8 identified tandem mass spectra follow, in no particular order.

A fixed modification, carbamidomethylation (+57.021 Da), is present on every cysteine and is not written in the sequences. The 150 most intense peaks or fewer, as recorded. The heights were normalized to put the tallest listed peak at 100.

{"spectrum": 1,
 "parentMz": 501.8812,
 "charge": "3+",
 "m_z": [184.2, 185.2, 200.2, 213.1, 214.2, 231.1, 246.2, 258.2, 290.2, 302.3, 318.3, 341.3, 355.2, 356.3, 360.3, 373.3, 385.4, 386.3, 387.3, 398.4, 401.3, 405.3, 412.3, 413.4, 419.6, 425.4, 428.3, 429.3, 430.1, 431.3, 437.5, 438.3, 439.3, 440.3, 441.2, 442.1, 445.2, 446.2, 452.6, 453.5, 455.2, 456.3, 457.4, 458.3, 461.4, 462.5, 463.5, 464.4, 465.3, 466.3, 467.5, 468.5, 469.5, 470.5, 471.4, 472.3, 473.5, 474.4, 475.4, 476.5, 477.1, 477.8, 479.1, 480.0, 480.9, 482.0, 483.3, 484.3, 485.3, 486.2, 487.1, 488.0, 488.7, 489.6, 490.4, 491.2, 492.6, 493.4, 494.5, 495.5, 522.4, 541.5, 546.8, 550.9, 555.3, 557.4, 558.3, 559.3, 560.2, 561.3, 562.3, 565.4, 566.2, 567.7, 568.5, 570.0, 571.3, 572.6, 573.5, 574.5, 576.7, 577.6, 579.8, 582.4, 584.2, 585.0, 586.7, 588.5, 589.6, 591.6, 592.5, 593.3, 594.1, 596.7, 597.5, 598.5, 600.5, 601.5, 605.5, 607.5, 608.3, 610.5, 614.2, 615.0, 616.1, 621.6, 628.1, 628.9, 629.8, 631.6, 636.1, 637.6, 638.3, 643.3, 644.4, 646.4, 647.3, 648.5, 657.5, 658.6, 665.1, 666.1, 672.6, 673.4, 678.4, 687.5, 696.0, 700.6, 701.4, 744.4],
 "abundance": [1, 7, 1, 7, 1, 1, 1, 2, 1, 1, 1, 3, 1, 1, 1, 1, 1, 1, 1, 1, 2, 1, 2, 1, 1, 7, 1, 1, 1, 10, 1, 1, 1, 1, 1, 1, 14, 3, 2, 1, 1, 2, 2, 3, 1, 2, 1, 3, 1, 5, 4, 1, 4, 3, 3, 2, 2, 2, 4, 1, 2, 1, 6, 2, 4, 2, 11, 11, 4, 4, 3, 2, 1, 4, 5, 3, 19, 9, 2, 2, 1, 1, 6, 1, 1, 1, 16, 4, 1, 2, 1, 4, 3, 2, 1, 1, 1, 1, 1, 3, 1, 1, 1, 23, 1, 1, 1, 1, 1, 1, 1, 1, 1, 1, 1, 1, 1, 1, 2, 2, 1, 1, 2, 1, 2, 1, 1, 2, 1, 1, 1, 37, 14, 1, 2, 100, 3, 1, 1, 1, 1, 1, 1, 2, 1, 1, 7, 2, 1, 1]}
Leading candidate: LVQACHNDM[Oxidation]EDR [firm]
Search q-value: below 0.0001
Explained peaks: 546.8 (y8 2+) | 582.4 (y9 2+) | 646.4 (y10 2+) | 431.3 (y10 3+) | 696.0 (y11 2+) | 213.1 (b2) | 185.2 (a2) | 637.6 (y10-H2O 2+ or y10-NH3 2+)

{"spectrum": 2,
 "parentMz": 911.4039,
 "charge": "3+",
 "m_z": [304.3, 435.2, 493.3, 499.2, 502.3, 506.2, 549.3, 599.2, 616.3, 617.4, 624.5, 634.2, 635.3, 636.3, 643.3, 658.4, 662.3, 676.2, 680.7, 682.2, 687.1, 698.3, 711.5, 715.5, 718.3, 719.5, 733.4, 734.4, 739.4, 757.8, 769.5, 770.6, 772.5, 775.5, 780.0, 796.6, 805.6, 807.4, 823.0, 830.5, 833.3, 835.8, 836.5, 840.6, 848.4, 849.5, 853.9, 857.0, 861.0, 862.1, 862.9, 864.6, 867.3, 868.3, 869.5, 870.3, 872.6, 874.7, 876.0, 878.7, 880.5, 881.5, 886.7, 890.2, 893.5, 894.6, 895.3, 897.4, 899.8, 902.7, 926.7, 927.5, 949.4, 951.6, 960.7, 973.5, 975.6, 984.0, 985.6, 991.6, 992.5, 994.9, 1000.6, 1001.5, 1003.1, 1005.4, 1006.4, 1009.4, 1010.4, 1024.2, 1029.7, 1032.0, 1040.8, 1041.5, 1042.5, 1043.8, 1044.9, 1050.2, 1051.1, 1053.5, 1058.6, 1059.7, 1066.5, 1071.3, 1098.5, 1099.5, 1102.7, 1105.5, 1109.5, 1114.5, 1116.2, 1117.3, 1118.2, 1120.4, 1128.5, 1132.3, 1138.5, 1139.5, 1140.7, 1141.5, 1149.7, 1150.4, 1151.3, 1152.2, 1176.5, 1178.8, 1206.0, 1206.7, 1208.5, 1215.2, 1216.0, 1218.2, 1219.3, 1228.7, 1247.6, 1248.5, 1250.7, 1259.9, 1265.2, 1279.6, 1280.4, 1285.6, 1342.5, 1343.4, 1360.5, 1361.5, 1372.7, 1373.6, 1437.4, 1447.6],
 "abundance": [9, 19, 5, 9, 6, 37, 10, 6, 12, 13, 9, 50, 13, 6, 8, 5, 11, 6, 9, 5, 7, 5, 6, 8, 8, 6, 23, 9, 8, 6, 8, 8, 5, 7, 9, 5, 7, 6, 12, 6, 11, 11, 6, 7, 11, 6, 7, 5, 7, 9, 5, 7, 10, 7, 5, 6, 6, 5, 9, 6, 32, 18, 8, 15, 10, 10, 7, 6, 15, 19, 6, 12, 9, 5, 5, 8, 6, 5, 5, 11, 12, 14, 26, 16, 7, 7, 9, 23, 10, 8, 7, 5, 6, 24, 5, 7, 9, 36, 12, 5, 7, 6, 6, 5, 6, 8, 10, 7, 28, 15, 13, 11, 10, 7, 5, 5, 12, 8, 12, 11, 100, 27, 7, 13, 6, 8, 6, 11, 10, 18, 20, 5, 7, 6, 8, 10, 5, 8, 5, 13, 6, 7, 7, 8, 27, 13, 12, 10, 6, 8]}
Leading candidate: TISEADTDGDNQISFEEFVQAMER [firm]
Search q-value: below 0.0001
Explained peaks: 304.3 (y2) | 435.2 (y3) | 506.2 (y4) | 634.2 (y5) | 733.4 (y6) | 880.5 (y7) | 1009.4 (y8) | 1138.5 (y9) | 1285.6 (y10) | 1372.7 (y11) | 807.4 (y13 2+) | 1058.6 (y18 2+) | 1116.2 (y19 2+) | 1216.0 (y21 2+) | 502.3 (b5) | 718.3 (b7) | 833.3 (b8) | 890.2 (b9) | 1005.4 (b10) | 1247.6 (b12) | 624.5 (b12 2+) | 1360.5 (b13) | 680.7 (b13 2+) | 1447.6 (b14) | 1000.6 (b18 2+) | 1050.2 (b19 2+) | 1149.7 (b21 2+) | 1215.2 (b22 2+) | 1279.6 (b23 2+) | 616.3 (y5-H2O) | 1140.7 (b21-H2O 2+) | 715.5 (b14-H2O 2+ or y6-H2O) | 991.6 (b18-H2O 2+ or y8-H2O) | 635.3 (y5 isotope) | 734.4 (y6 isotope) | 881.5 (y7 isotope) | 1010.4 (y8 isotope) | 1139.5 (y9 isotope) | 1361.5 (b13 isotope) | 1373.6 (y11 isotope)

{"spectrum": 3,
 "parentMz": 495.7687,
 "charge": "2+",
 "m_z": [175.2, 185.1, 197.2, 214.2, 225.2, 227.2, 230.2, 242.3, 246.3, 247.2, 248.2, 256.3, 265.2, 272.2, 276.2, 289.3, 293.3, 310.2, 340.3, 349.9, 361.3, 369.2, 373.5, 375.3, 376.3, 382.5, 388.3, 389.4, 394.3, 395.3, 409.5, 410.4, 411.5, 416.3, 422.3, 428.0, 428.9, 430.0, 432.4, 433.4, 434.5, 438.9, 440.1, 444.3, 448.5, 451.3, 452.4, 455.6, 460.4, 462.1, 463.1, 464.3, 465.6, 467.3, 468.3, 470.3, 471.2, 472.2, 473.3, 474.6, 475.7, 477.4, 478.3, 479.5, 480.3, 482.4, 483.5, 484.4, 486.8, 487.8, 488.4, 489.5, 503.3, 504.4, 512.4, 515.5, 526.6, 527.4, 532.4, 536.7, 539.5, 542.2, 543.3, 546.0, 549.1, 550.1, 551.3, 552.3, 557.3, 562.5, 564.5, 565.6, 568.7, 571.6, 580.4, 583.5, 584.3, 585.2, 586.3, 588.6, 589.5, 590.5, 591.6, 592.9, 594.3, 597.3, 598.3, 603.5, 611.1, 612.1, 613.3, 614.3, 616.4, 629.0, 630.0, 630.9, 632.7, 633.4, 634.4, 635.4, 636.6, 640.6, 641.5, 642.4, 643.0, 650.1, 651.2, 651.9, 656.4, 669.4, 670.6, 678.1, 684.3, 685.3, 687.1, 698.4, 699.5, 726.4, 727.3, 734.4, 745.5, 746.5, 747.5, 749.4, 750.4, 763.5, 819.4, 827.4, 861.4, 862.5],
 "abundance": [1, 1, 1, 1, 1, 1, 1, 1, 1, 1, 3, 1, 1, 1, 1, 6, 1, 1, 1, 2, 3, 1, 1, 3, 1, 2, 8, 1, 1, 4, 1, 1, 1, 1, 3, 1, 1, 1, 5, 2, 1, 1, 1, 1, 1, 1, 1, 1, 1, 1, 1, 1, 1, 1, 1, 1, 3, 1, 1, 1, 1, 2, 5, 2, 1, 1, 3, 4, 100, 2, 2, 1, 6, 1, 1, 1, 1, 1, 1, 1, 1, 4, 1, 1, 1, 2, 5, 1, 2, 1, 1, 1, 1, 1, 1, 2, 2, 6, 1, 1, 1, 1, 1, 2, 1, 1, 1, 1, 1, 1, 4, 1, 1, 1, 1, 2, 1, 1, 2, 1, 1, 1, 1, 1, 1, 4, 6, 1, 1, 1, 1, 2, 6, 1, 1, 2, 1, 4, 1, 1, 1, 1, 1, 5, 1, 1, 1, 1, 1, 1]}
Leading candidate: QIDMAAITK [firm]
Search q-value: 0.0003
Explained peaks: 248.2 (y2) | 361.3 (y3) | 432.4 (y4) | 503.3 (y5) | 749.4 (y7) | 375.3 (y7 2+) | 488.4 (b4) | 471.2 (b4-NH3) | 542.2 (b5-NH3) | 613.3 (b6-NH3) | 726.4 (b7-NH3) | 486.8 (precursor-H2O 2+) | 433.4 (y4 isotope) | 472.2 (b4-NH3 isotope) | 504.4 (y5 isotope) | 543.3 (b5-NH3 isotope) | 614.3 (b6-NH3 isotope) | 727.3 (b7-NH3 isotope) | 750.4 (y7 isotope)

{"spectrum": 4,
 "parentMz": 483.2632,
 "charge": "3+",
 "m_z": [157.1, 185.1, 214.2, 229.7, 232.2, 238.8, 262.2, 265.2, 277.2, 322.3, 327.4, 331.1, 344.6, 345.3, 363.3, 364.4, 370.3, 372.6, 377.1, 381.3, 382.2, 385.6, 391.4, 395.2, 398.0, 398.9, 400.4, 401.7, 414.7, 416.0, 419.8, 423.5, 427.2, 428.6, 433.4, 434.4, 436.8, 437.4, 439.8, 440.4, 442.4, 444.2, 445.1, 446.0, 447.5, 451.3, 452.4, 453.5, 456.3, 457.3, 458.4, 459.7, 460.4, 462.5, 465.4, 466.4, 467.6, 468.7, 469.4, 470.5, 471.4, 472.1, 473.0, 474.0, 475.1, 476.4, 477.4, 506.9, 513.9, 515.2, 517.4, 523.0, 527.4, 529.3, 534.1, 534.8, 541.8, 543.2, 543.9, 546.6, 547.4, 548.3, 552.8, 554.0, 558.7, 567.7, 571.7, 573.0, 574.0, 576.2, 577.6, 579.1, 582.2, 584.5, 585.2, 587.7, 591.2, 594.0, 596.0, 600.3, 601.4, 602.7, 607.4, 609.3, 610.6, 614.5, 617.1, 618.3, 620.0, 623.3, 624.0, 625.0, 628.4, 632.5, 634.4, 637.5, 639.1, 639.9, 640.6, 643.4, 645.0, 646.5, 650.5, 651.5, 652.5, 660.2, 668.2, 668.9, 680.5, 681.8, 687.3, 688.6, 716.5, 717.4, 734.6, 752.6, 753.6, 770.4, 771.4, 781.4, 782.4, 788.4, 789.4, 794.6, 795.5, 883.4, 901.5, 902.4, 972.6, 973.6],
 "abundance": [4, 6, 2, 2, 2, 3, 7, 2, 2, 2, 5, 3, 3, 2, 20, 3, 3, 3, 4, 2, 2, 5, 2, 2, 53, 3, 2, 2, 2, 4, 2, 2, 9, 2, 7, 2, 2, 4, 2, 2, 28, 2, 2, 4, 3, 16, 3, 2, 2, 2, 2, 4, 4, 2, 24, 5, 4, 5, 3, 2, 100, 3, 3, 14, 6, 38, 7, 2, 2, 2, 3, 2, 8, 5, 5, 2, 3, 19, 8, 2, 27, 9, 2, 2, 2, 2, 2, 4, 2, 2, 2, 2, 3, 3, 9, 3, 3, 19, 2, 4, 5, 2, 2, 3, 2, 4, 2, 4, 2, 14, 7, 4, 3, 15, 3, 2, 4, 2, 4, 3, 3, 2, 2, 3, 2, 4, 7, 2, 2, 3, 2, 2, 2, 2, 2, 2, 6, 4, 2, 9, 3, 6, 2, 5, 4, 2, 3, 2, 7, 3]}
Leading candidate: ALTDQASTLALTSR [firm]
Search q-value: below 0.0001
Explained peaks: 262.2 (y2) | 363.3 (y3) | 476.4 (y4) | 547.4 (y5) | 632.5 (y12 2+) | 185.1 (b2) | 600.3 (b6) | 687.3 (b7) | 788.4 (b8) | 901.5 (b9) | 972.6 (b10) | 543.2 (b11 2+) | 594.0 (b12 2+) | 623.3 (y12-H2O 2+) | 442.4 (b9-H2O 2+) | 585.2 (b12-H2O 2+) | 451.3 (b9 2+ or y9-H2O 2+) | 364.4 (y3 isotope) | 477.4 (y4 isotope) | 548.3 (y5 isotope) | 789.4 (b8 isotope) | 902.4 (b9 isotope) | 973.6 (b10 isotope)

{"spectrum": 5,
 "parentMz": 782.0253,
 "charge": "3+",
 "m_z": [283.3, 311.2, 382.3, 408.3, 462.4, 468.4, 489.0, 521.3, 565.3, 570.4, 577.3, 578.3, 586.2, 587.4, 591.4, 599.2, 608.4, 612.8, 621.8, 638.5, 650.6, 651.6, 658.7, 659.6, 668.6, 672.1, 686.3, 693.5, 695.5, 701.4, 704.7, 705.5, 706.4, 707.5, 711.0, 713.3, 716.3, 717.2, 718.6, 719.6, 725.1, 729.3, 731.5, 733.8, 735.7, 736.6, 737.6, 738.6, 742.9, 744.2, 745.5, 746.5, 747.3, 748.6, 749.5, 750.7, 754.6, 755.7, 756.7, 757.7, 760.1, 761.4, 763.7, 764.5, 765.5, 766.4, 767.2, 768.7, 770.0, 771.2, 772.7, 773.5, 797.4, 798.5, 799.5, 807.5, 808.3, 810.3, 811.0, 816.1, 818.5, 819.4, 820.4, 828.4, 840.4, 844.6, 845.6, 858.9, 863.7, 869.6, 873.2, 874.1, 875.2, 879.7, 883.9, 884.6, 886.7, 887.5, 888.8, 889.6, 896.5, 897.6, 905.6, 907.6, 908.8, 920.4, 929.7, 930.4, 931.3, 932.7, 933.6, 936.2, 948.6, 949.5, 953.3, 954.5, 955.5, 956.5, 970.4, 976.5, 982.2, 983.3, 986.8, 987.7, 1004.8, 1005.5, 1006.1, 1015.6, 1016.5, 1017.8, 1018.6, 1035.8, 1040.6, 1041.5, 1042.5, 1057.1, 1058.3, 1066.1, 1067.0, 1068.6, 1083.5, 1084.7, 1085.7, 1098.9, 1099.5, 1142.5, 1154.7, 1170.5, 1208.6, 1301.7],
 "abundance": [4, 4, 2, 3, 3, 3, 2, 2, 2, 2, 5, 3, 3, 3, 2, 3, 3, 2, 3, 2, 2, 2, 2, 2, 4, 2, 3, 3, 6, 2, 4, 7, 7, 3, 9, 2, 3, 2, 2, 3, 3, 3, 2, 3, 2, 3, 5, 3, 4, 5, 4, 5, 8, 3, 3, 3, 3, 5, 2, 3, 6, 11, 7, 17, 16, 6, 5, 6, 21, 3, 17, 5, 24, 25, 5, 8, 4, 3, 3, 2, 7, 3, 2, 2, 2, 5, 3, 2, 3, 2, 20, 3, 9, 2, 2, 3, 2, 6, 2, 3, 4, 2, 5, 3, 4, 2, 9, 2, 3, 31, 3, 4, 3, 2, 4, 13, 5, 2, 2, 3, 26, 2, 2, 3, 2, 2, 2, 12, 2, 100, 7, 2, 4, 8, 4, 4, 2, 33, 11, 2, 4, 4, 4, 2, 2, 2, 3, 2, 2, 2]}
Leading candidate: EDNKYM[Oxidation]ASSFLHLTSDQWR [good]
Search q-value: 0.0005
Explained peaks: 929.7 (y15 2+) | 797.4 (b6) | 1041.5 (y17-H2O 2+)

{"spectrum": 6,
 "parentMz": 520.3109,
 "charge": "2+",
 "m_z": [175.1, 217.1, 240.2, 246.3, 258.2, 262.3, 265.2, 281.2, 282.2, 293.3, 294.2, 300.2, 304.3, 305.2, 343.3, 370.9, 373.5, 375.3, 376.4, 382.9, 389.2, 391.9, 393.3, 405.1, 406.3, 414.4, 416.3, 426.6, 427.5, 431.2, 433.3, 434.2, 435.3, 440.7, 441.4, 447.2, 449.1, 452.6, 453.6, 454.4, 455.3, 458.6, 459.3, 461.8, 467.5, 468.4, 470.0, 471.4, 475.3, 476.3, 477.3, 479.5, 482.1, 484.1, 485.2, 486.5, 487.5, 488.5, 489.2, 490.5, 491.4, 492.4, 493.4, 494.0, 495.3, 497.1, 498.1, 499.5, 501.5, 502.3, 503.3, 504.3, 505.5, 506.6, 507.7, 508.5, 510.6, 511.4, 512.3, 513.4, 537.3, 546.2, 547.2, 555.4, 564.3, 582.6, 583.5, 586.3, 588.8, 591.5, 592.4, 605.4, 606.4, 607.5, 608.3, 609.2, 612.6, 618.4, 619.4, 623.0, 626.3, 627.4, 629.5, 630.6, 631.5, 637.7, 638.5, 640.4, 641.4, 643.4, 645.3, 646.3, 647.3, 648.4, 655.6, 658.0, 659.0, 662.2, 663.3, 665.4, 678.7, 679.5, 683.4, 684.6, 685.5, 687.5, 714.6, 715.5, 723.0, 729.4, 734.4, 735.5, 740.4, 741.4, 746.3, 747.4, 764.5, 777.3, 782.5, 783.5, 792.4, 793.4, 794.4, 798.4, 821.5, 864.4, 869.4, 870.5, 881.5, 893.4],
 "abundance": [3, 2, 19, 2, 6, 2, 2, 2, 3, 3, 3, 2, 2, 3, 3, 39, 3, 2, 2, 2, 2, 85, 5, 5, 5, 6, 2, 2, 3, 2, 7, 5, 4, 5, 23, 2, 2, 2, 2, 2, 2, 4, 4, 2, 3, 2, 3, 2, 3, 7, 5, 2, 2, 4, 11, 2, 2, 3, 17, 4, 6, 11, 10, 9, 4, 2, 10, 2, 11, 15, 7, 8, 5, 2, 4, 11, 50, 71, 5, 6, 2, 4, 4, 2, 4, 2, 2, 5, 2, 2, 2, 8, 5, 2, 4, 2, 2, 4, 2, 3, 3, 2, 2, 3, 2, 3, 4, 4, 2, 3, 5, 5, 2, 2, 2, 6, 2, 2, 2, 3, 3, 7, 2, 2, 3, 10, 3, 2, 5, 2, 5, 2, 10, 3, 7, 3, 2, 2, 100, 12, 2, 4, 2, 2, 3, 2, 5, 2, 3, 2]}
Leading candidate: ASVPVTAAPVK [firm]
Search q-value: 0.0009
Explained peaks: 246.3 (y2) | 414.4 (y4) | 586.3 (y6) | 685.5 (y7) | 782.5 (y8) | 391.9 (y8 2+) | 881.5 (y9) | 441.4 (y9 2+) | 258.2 (b3) | 626.3 (b7) | 893.4 (b10) | 240.2 (b3-H2O) | 537.3 (b6-H2O) | 608.3 (b7-H2O) | 485.2 (y5 or y10 2+) | 511.4 (precursor-H2O 2+) | 609.2 (b7-H2O isotope) | 783.5 (y8 isotope)

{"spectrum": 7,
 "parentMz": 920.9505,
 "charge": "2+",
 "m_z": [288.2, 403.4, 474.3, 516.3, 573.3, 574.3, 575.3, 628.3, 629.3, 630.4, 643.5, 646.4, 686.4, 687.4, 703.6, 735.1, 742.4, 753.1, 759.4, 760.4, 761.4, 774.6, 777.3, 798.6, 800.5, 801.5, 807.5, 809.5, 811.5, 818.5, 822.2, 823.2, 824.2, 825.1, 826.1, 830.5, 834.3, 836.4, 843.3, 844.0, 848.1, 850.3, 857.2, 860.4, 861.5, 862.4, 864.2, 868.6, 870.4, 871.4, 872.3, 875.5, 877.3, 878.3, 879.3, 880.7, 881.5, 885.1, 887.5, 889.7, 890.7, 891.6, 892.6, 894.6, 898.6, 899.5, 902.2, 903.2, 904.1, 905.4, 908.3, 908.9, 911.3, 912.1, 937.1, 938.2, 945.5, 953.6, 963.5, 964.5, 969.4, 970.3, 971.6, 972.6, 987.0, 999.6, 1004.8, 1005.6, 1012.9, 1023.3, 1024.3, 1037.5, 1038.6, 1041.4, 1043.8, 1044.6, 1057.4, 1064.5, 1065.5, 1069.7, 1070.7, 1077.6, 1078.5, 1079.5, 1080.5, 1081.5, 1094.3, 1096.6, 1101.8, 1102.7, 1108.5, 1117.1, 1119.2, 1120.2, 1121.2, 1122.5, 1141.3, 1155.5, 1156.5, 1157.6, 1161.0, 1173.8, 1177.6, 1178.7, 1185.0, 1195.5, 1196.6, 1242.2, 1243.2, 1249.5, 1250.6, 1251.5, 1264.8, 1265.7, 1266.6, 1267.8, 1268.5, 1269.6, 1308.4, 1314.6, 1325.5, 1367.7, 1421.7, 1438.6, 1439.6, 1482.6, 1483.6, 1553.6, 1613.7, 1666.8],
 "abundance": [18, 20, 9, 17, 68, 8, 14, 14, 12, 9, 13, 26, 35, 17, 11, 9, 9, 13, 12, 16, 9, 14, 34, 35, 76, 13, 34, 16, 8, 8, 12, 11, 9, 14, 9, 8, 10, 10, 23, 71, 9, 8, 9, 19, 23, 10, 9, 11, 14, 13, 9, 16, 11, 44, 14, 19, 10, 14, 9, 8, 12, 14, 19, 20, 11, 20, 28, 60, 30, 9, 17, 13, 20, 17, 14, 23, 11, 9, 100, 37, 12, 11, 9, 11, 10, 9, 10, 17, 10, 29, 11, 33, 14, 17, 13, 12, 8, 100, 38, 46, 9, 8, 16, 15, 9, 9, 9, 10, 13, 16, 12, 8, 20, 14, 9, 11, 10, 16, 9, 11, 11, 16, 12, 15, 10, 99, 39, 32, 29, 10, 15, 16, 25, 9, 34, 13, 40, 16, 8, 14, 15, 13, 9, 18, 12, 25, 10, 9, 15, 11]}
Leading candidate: NIMDTAMTYNLGLDLR [firm]
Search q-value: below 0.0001
Explained peaks: 288.2 (y2) | 516.3 (y4) | 573.3 (y5) | 686.4 (y6) | 800.5 (y7) | 963.5 (y8) | 1064.5 (y9) | 1195.5 (y10) | 1266.6 (y11) | 1367.7 (y12) | 1482.6 (y13) | 1613.7 (y14) | 807.5 (y14 2+) | 474.3 (b4) | 575.3 (b5) | 646.4 (b6) | 777.3 (b7) | 878.3 (b8) | 1041.4 (b9) | 1155.5 (b10) | 1268.5 (b11) | 1325.5 (b12) | 1438.6 (b13) | 1553.6 (b14) | 1666.8 (b15) | 945.5 (y8-H2O) | 1177.6 (y10-H2O) | 628.3 (b6-H2O) | 760.4 (b7-NH3) | 1250.6 (b11-H2O) | 1251.5 (b11-NH3) | 574.3 (y5 isotope) | 687.4 (y6 isotope) | 761.4 (b7-NH3 isotope) | 801.5 (y7 isotope) | 879.3 (b8 isotope) | 964.5 (y8 isotope) | 1065.5 (y9 isotope) | 1156.5 (b10 isotope) | 1196.6 (y10 isotope) | 1267.8 (y11 isotope) | 1269.6 (b11 isotope) | 1439.6 (b13 isotope) | 1483.6 (y13 isotope)

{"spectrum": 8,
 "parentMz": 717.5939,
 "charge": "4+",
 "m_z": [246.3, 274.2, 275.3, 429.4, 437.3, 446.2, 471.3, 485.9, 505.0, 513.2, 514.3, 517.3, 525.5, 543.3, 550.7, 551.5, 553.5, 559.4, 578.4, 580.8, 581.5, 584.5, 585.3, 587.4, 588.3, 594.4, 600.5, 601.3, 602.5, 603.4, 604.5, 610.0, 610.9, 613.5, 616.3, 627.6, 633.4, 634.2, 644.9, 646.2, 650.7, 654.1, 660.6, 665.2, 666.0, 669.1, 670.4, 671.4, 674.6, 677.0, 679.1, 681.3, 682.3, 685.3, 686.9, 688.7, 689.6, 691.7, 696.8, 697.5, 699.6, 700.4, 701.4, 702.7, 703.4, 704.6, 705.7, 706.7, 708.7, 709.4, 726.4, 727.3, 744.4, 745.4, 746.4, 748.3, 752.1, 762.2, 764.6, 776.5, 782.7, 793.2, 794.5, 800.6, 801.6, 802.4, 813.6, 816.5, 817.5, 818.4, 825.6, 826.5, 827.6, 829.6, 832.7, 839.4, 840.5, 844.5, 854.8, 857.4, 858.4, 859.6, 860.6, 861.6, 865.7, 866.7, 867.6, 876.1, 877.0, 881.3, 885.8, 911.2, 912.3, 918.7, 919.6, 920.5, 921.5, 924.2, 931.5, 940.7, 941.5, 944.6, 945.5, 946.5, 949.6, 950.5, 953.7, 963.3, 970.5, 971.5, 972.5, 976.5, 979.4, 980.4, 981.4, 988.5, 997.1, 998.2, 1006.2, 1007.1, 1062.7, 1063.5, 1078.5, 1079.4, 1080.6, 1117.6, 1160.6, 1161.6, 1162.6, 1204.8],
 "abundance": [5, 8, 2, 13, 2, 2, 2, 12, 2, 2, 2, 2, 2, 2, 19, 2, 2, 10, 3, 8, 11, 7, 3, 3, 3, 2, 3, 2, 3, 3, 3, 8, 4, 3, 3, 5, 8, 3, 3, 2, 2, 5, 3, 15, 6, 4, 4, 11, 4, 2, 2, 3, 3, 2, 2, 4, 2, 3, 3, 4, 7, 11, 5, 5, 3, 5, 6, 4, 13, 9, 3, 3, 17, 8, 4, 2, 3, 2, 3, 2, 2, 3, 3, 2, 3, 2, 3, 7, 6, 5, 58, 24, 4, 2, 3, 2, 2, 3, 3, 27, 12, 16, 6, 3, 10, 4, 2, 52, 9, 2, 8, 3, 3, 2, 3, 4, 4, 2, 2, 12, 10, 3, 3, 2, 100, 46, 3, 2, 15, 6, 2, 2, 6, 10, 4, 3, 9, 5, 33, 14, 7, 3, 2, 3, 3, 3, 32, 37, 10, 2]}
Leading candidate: LCGDLGQILFTPMDSIYHEDQMRK [good]
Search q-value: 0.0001
Explained peaks: 825.6 (y13 2+) | 550.7 (y13 3+) | 876.1 (y14 2+) | 949.6 (y15 2+) | 633.4 (y15 3+) | 1006.2 (y16 2+) | 865.7 (y22 3+) | 274.2 (b2) | 616.3 (b6) | 744.4 (b7) | 857.4 (b8) | 429.4 (b8 2+) | 970.5 (b9) | 485.9 (b9 2+) | 997.1 (y16-H2O 2+) | 559.4 (b5 or b10 2+) | 745.4 (b7 isotope) | 858.4 (b8 isotope) | 971.5 (b9 isotope)

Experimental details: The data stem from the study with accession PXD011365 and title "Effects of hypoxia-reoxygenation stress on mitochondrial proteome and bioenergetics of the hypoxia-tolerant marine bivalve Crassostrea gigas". The material is from Magallana gigas. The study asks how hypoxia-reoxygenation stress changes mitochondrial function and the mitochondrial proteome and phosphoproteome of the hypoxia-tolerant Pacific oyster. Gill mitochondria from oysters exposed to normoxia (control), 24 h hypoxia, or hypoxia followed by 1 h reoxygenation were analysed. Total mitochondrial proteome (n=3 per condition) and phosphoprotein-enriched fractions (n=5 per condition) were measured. Protease used: trypsin. MS2 resolution: low (0.5 m/z tolerance).